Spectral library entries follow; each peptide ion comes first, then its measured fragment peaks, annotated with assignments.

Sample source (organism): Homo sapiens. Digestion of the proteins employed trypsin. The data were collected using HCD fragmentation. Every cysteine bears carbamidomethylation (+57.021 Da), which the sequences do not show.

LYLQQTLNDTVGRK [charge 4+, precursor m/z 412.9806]
101.071:24 "imm(Q)"
120.081:19
129.066:7
129.102:9 "y1-18"
131.118:9
136.076:100 "imm(Y)"
147.113:6 "y1"
173.128:5
175.119:8
183.113:5
185.092:7
187.144:28 "internal TL-28"
215.139:7 "internal TL"
225.123:4
228.134:5 "internal LN"
230.077:8 "internal ND"
232.141:9
233.092:5
233.165:16
240.098:5
242.150:17 "internal LQ"
249.160:87 "a2"
250.119:26
261.160:9
277.155:61 "b2"
278.114:7
280.680:8 "y5^2+"
294.181:6
296.123:5
331.208:5
338.194:6 "y6^2+"
360.235:31 "y3"
386.702:9 "y7-17^2+"
390.239:13 "b3"
391.197:6
395.215:35 "y7^2+"
396.210:11
405.213:5 "internal YLQ"
408.223:5
408.885:4
409.217:5
432.257:6
435.273:24
437.203:5
451.757:28 "y8^2+"
459.304:23 "y4"
502.280:17 "y9^2+"
518.300:5 "b4"
548.292:5
548.355:24
548.792:16
557.304:6 "y10-18^2+"
557.799:11 "y10-17^2+"
560.352:27 "y5"
565.335:18
604.310:7
612.330:7
612.822:19
621.832:6 "y11-17^2+"
661.332:5
675.378:19 "y6"
712.405:11
772.394:7 "y7-17"
789.422:24 "y7"
Conf.: firm

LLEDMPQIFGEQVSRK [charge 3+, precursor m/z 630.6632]
115.087:4
120.081:5 "imm(F)"
198.124:3 "internal PQ-28"
199.180:68 "a2"
215.139:4 "internal LE-28"
219.080:2
226.118:26 "internal PQ"
227.065:3 "internal ED-18"
227.175:24 "b2"
243.132:4 "internal LE"
245.076:9 "internal ED"
303.213:2 "y2"
311.207:2
339.202:12 "internal PQI"
357.158:3 "internal MPQ"
358.159:10 "internal LED"
376.116:4 "internal EDM"
390.244:6 "y3"
413.201:2
430.237:2
471.245:3 "b4"
472.185:3 "internal DMPQ"
475.756:3 "y8^2+"
486.270:2 "internal PQIF"
489.199:2 "internal LEDM"
489.322:4
526.286:3
532.296:2 "y9^2+"
537.265:2
580.807:3
583.210:3
585.268:2
587.323:2 "y10-18^2+"
587.817:3 "y10-17^2+"
596.327:4 "y10^2+"
601.226:3
602.285:2 "b5"
617.373:8 "y5"
627.334:7
635.846:3 "y11-18^2+"
644.852:100 "y11^2+"
675.339:8
696.292:3
701.372:2 "y12-18^2+"
710.372:31 "y12^2+"
714.311:3
730.376:3
746.412:4 "y6"
767.885:21 "y13^2+"
786.409:2 "y7-17"
803.434:31 "y7"
822.408:8
823.400:20 "y14-18^2+"
827.396:2 "b7"
832.407:64 "y14^2+"
888.949:18 "y15^2+"
933.488:2
935.489:3
950.503:48 "y8"
955.490:3
1063.587:21 "y9"
1160.594:2
1191.644:6 "y10"
1288.697:19 "y11"
Conf.: firm